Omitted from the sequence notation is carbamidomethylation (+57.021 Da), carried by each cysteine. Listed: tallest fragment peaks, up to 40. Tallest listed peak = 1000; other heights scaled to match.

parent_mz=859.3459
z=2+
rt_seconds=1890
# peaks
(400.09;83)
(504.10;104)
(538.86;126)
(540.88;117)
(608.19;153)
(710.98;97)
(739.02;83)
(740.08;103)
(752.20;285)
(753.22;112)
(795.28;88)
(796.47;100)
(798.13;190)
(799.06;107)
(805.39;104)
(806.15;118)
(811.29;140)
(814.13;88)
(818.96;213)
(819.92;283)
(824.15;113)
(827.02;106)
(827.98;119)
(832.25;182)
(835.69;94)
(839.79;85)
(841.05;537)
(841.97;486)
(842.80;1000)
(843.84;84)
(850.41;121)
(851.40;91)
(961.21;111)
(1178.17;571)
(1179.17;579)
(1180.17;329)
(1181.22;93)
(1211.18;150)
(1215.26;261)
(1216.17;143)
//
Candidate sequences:
#1 GPEEDNDYSSTNDFK - fairly high, 90%
Modifications: none; Formula: C71H100N18O32; Precursor error: +1.2 ppm; Bond coverage: 3 of 14; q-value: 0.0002; Measured neutral mass: 1716.677 Da
Ion assignments:
ion	m/z
y7	798.13
y9 2+	538.86
precursor-H2O 2+	850.41
y8	961.21
y7 isotope	799.06

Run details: Peptides were generated by digestion with trypsin. Fragmentation | CID. Fragments were measured at unit resolution, so match them within 0.5 m/z.